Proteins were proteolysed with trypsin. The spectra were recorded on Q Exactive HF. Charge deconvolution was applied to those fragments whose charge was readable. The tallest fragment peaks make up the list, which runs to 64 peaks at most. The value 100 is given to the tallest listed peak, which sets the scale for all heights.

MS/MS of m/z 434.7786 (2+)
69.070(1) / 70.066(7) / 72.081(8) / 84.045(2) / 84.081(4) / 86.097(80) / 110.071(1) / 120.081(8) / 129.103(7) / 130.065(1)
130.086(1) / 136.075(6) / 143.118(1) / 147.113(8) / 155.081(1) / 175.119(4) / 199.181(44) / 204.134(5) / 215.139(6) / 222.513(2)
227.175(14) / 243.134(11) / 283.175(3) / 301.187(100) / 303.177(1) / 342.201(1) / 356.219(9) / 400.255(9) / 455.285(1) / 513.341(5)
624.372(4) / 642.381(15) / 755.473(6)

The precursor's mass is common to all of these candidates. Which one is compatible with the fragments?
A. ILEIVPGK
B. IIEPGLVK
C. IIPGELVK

The answer is A. Totals of matched b and y ions: 9 for A, 6 for B and 4 for C.

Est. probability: 0.99
Peak identities: 70.066 -> imm(P), 72.081 -> imm(V), 84.045 -> imm(E-H2O), 84.081 -> imm(K-NH3), 86.097 -> imm(L/I), 129.103 -> y1-H2O, 130.086 -> y1-NH3, 147.113 -> y1, 155.081 -> PG internal, 199.181 -> a2, 204.134 -> y2, 215.139 -> LE-CO internal, 227.175 -> b2, 243.134 -> LE internal, 283.175 -> y3-H2O, 301.187 -> y3, 342.201 -> EIV internal, 356.219 -> b3, 400.255 -> y4, 455.285 -> LEIV internal, 513.341 -> y5, 624.372 -> y6-H2O, 642.381 -> y6, 755.473 -> y7